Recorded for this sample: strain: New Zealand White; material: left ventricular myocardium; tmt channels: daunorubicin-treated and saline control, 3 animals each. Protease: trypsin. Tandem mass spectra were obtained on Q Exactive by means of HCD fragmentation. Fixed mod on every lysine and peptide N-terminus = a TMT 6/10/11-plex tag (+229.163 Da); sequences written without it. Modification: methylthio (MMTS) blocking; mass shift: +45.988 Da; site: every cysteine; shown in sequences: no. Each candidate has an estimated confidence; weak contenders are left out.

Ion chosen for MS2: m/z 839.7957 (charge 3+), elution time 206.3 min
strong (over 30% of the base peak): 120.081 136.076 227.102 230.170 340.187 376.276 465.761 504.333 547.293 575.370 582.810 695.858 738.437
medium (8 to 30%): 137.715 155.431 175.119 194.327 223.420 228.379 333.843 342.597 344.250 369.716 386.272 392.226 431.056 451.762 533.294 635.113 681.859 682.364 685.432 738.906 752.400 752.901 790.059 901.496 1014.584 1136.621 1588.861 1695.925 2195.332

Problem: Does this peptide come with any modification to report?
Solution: Negative.

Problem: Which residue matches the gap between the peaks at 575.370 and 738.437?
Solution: The gap comes to 163.067. The residue that fits is tyrosine (Y), residue mass 163.063.

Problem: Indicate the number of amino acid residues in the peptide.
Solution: 16 residues in total.

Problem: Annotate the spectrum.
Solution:
ion	m/z
imm F	120.081
imm Y	136.076
PE internal	227.102
whole tag	230.170
PEL internal	340.187
y1	376.276
b1	386.272
b4^2	392.226
b5^2	465.761
y2	504.333
b6^2	547.293
y3	575.370
b7^2	582.810
b9^2	695.858
y4	738.437
b10^2	752.400
b10^2 13C	752.901
y5	901.496
y6	1014.584

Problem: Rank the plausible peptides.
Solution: RHPYFYAPELLYYAQK
Posterior probability: 99%

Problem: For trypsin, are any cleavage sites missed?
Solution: Missed cleavage count: 1; located after R1.

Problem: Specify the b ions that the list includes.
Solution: b1, b4, b5, b6, b7, b9 and b10.

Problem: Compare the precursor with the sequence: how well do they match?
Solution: That is an error of +1.2 ppm, since the calculated m/z is 839.7947.